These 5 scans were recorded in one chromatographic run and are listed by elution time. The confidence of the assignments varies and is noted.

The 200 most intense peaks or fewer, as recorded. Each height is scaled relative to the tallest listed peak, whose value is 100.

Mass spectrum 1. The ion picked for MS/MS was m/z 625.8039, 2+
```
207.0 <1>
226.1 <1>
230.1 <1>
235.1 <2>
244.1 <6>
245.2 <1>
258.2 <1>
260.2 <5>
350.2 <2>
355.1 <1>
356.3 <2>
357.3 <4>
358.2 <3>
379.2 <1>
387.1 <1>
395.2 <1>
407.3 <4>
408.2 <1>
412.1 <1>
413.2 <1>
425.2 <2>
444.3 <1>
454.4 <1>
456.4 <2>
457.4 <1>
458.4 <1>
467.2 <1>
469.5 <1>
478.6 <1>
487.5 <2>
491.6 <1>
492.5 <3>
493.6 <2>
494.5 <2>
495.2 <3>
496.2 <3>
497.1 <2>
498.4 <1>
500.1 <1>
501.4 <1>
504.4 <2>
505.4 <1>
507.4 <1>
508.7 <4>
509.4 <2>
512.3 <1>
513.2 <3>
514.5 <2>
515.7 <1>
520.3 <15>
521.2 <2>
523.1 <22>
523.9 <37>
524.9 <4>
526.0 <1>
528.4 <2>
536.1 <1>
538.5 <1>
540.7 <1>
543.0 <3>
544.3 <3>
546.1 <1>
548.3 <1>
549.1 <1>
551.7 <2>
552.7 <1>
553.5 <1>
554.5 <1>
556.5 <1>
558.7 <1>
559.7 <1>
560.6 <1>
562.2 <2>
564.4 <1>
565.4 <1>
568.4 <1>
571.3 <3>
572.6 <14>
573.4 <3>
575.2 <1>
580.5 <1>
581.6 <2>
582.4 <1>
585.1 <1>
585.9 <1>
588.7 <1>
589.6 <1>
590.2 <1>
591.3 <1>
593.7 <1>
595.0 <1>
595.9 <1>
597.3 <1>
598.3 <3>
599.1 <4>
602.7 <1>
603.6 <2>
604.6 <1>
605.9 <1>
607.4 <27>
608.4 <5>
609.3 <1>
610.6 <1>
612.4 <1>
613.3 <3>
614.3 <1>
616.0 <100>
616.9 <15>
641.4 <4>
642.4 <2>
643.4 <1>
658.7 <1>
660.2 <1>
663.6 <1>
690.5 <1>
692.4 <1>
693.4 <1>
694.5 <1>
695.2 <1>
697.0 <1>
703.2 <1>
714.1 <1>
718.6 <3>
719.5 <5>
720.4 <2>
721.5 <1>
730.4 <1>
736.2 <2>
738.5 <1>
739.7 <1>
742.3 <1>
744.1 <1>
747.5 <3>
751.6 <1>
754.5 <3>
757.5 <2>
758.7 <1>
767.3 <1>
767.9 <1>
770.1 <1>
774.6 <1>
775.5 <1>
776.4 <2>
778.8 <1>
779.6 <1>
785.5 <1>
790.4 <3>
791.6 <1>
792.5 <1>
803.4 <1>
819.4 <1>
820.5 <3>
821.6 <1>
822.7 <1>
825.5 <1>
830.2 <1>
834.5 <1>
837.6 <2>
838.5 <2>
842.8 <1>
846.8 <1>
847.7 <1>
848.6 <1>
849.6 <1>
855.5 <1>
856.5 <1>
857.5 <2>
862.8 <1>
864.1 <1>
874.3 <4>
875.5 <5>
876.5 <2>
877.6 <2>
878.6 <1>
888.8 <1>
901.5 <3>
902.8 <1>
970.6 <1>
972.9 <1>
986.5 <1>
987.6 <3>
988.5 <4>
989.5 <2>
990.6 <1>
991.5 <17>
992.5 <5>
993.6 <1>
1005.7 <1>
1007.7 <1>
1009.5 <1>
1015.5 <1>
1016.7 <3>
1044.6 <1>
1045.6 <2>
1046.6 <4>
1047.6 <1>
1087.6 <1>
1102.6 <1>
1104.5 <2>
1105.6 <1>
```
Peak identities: 260.2 y2+ +LK; 504.4 y4+ +ED; 641.4 y5+ +H; 754.5 y6+ +L; 901.5 y7+ +F; 1016.7 y8+ +D; 350.2 b3+ +YAD; 747.5 b6+ +FLH; 991.5 b8+ +ED; 357.3 y3-H2O+; 642.4 y5+ iso1; 992.5 b8+ iso1
Likeliest peptide: YADFLHEDLK
How sure: fairly confident, 90%
Runners-up: -
Calculated mass: 1249.5979 Da
Bonds covered: 6 of 9
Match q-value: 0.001
From protein: Small ribosomal subunit protein uS3 (rpsC, P21465)
Residues whose order the peaks leave open: Y1-A2, E7-D8, L9-K10

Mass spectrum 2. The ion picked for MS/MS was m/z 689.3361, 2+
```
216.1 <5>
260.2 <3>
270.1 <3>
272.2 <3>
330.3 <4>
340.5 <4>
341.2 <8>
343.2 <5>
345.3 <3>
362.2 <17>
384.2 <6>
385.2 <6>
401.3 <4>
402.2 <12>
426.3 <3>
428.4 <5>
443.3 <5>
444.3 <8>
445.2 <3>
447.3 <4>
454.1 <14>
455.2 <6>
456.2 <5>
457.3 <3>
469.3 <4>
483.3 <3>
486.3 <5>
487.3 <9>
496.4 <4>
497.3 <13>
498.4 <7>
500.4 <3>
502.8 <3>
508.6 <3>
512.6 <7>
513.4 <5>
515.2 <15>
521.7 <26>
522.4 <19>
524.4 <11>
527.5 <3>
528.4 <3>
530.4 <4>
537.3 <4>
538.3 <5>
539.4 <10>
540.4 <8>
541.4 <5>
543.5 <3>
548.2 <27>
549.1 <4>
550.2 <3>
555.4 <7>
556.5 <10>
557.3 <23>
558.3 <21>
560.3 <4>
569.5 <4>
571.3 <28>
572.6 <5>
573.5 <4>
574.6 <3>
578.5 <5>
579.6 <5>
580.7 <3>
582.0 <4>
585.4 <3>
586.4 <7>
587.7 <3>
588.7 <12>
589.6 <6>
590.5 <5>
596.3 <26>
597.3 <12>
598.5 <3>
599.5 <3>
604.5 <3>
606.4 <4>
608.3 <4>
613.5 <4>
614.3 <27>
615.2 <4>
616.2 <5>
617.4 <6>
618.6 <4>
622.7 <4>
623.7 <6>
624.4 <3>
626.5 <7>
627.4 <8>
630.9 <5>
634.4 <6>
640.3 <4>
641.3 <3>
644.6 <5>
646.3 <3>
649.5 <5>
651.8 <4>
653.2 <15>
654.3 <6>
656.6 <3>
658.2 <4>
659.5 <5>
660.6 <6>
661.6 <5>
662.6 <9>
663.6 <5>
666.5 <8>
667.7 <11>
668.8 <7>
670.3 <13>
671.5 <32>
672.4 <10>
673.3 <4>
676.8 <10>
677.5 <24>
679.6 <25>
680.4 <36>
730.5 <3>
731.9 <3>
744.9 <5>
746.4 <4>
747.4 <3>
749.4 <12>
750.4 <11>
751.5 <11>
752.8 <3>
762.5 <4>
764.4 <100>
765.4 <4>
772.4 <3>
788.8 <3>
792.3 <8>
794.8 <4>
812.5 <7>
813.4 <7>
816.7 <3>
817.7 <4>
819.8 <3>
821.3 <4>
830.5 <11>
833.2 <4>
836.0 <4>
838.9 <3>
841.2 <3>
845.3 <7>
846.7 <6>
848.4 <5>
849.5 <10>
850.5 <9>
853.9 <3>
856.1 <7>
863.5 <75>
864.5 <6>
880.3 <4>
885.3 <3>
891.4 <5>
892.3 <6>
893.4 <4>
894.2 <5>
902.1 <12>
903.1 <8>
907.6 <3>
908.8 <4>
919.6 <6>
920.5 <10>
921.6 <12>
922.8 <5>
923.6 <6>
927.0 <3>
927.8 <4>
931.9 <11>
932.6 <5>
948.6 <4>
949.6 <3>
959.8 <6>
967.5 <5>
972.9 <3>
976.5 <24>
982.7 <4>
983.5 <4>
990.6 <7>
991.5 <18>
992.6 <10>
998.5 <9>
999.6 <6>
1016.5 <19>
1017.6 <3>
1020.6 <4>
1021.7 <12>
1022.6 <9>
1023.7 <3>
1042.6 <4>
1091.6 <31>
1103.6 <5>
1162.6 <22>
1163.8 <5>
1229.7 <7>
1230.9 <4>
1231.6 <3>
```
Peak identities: 362.2 y3+ +SQK; 548.2 y4+ +W; 677.5 y5+ +E; 764.4 y6+ +S; 863.5 y7+ +V; 976.5 y8+ +I; 1091.6 y9+ +D; 1162.6 y10+ +A; 216.1 b2+ +NT; 402.2 b4+ +AD; 515.2 b5+ +I; 614.3 b6+ +V; 830.5 b8+ +SE; 1016.5 b9+ +W; 270.1 b3-NH3+; 497.3 b5-H2O+; 596.3 b6-H2O+; 998.5 b9-H2O+; 487.3 a5+; 680.4 prec-H2O++; 549.1 y4+ iso1; 615.2 b6+ iso1; 765.4 y6+ iso1; 864.5 y7+ iso1; 999.6 b9-H2O+ iso1; 1017.6 b9+ iso1; 1163.8 y10+ iso1
Likeliest peptide: NTADIVSEWSQK
How sure: confident, 99%
Runners-up: -
Calculated mass: 1376.6572 Da
Bonds covered: 8 of 11
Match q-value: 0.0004
From protein: Tyrosine--tRNA ligase 1 (tyrS1, P22326)
Residues whose order the peaks leave open: N1-T2, S10-K12

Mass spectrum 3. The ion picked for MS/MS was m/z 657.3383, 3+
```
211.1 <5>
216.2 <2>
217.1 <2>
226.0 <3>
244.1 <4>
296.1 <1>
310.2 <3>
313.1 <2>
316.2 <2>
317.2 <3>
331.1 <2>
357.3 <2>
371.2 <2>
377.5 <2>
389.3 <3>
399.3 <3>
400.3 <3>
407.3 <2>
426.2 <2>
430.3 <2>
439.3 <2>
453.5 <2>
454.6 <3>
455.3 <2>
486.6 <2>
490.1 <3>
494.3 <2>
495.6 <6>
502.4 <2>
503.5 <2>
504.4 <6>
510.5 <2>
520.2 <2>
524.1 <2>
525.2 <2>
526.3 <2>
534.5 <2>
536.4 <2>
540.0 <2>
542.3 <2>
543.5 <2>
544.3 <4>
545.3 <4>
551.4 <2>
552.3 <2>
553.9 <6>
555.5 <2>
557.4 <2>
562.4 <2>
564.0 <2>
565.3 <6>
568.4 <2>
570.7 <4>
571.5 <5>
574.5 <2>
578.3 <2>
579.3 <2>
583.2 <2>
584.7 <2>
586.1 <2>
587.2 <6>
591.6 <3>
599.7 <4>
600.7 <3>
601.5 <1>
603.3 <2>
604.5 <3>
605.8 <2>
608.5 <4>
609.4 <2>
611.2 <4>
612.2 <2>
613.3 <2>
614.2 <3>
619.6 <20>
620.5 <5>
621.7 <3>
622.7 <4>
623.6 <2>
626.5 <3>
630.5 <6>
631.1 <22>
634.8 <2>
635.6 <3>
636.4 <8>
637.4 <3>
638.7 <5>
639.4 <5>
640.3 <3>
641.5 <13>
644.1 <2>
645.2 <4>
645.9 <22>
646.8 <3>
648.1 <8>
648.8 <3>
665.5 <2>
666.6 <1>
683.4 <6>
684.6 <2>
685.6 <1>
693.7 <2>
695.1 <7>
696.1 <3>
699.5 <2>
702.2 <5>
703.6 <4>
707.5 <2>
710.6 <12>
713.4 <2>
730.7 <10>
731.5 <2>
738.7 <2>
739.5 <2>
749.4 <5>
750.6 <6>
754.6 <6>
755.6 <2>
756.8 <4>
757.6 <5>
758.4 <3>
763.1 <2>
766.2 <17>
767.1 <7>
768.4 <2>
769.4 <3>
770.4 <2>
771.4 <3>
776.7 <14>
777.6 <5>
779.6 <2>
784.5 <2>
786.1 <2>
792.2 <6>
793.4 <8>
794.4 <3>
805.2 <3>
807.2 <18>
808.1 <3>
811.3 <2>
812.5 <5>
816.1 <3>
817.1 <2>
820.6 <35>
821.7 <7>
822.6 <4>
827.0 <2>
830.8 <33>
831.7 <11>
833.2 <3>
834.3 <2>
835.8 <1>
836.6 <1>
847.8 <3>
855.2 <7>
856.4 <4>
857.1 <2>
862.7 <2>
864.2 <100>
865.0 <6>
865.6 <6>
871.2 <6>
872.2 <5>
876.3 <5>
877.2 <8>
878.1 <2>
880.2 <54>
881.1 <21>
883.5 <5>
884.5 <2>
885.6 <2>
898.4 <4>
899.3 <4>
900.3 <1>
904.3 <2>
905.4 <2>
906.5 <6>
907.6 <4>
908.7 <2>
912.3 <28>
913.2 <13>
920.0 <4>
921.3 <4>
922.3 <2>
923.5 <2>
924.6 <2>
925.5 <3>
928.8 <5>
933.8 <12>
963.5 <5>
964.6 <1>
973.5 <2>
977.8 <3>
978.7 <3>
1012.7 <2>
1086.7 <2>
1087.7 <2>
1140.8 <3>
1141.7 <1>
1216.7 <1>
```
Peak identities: 494.3 y4+; 565.3 y5+ +A; 636.4 y6+ +A; 749.4 y7+ +L; 963.5 y9+ +VD; 710.6 y13++; 864.2 y16++ +SGY; 619.6 y17+++ +E; 244.1 b2+ +NE; 877.2 b16++; 912.3 b17++ +A; 820.6 y15++ or b15++; 637.4 y6+ iso1; 964.6 y9+ iso1
Likeliest peptide: NESGYSNRVVDLAAYIAK
How sure: confident, 99%
Runners-up: -
Calculated mass: 1968.9905 Da
Bonds covered: 10 of 17
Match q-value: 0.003
From protein: Glyceraldehyde-3-phosphate dehydrogenase 1 (gapA, P09124)
Residues whose order the peaks leave open: S3-Y5, S6-V9, V10-D11, Y15-I16

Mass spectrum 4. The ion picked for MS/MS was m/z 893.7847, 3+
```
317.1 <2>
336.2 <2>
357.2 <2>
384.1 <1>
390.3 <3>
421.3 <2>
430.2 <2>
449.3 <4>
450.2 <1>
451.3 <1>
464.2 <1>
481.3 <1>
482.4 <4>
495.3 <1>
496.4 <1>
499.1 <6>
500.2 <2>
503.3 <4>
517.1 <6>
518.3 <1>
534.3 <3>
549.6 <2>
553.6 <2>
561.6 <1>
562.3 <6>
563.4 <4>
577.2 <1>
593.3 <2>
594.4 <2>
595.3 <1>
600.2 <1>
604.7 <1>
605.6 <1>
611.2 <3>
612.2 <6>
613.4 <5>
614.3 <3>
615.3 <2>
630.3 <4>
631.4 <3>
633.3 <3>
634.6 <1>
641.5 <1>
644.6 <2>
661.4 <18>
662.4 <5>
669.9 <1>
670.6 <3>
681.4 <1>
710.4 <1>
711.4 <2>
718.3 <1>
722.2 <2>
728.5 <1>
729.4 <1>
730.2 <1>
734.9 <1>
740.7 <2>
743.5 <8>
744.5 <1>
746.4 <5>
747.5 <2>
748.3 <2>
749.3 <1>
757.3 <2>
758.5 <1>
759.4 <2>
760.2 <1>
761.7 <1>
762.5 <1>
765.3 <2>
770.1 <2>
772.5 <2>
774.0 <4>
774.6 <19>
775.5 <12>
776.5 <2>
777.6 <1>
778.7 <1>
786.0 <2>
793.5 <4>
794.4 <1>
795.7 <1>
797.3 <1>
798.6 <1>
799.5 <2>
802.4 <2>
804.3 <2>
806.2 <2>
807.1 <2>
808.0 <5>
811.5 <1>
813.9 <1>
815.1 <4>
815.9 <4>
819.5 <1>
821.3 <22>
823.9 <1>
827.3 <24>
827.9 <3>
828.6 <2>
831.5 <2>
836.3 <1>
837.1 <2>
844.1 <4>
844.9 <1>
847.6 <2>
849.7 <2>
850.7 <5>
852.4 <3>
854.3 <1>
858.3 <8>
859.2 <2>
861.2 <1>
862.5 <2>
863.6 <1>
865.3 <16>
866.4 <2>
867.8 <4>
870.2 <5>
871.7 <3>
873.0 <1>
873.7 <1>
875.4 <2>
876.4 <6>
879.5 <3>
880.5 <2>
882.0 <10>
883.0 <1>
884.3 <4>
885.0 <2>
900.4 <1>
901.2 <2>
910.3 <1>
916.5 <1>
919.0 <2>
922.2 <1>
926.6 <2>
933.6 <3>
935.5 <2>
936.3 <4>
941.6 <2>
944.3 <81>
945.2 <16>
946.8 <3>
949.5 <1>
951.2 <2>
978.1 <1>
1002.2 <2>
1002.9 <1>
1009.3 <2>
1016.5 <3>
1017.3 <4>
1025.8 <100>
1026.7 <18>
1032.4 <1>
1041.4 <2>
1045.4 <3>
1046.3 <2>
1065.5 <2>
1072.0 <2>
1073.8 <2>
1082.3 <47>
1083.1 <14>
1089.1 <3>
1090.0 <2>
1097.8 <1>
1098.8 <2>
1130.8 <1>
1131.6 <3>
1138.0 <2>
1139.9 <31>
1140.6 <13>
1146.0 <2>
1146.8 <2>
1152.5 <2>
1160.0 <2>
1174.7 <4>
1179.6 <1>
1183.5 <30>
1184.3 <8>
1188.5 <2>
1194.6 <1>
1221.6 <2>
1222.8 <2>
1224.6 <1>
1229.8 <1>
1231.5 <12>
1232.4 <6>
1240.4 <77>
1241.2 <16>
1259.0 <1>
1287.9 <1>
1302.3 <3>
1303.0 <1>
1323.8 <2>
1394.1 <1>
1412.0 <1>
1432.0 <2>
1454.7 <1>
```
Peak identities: 390.3 y3+ +GE[Carbamidomethyl]K; 503.3 y4+ +L; 743.5 y12++; 808.0 y13++ +E; 865.3 y14++ +N; 944.3 y16++ +SA; 1025.8 y17++ +Y; 1082.3 y18++ +L; 1139.9 y19++ +D; 1183.5 y20++ +S; 1240.4 y21++ +N; 517.1 b5+; 630.3 b6+ +L; 793.5 b7+ +Y; 1065.5 b10+ +SAN; 870.2 b15++; 1089.1 b19++; 821.3 y21-H2O+++; 862.5 b8-H2O+; 827.3 y7+ or y21+++; 1231.5 y21-H2O++ or y21-NH3++; 518.3 b5+ iso1; 794.4 b7+ iso1; 863.6 b8-H2O+ iso1
Likeliest peptide: SINSDLYSANEFIQRNPVQLGE[Carbamidomethyl]K
How sure: leaning, 70%
Runners-up: none of these [doubtful, 30%]

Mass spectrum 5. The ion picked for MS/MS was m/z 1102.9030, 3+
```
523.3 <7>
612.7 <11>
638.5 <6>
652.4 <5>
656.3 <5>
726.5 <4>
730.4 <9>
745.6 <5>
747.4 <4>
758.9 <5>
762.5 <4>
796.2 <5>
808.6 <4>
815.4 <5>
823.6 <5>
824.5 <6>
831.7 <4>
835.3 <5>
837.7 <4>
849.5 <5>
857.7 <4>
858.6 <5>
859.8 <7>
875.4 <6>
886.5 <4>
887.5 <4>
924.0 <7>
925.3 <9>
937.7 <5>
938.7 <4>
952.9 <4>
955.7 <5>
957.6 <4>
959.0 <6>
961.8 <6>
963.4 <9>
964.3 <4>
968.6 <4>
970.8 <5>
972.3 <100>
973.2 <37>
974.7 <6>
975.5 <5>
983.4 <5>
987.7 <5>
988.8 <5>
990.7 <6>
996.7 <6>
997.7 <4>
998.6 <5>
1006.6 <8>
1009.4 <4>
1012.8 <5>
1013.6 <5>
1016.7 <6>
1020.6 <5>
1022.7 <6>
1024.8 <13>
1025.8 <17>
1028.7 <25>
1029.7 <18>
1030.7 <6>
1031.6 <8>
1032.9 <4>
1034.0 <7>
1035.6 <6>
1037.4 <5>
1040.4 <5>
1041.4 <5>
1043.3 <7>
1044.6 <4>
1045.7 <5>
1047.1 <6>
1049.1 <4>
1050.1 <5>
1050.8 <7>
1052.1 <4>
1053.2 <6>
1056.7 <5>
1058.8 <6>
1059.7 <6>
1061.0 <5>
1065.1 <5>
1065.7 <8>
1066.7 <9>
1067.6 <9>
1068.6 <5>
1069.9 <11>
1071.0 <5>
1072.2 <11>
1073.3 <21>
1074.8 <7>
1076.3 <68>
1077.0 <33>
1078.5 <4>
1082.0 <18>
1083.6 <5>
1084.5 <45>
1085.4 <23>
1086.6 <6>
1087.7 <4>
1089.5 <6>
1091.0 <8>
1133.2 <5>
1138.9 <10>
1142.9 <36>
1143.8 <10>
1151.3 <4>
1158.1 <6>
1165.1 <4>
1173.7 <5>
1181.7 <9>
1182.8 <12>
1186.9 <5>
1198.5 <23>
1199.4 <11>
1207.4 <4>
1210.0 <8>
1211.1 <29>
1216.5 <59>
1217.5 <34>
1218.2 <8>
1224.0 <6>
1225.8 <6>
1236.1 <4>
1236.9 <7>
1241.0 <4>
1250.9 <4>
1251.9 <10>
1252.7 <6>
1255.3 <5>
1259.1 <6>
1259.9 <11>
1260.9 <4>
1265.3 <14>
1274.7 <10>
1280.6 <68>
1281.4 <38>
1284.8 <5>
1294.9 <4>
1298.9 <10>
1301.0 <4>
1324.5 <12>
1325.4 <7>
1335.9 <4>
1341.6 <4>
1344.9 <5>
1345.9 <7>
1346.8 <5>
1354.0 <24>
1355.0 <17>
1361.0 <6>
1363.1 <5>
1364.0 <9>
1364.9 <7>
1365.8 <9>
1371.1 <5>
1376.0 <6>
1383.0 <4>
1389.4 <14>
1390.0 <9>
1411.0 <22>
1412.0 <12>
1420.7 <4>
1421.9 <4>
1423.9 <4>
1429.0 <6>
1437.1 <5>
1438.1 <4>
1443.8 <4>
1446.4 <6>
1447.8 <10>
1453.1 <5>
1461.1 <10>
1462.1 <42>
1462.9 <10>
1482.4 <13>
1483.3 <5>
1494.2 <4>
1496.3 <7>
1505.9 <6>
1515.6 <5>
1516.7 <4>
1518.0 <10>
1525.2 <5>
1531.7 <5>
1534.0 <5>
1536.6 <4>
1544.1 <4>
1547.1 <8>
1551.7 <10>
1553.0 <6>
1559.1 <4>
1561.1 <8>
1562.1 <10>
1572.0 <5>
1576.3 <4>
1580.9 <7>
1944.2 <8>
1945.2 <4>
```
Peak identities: 972.3 y19++; 1142.9 y22++ +VEL; 1216.5 y23++ +F; 1280.6 y25++ +GA; 1354.0 y26++ +F; 1411.0 y27++ +N; 1462.1 y28++ +T; 747.4 b7+; 1022.7 b10+ +GAF; 963.4 y19-H2O++; 730.4 b7-NH3+; 1076.3 b22-H2O++; 1518.0 b15+ or y29++
Likeliest peptide: ITGITNFGAFVELPGGSTGLVHISEVADN[Deamidated]YVK
How sure: doubtful, 30%
Runners-up: none of these [leaning, 70%]

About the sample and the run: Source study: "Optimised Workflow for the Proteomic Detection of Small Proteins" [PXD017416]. Source species: Bacillus subtilis subsp. subtilis str. 168. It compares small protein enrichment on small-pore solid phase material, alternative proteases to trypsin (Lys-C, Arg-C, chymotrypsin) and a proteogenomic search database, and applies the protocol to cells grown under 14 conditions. Experimental condition: strain: 168 trp+; material: cells (intracellular proteins); extract: Lys-C digest; method: LTQ Orbitrap Elite, CID. Peptides were generated by digestion with trypsin. How were the ions fragmented? By CID. Fragment m/z values are accurate only to about 0.5.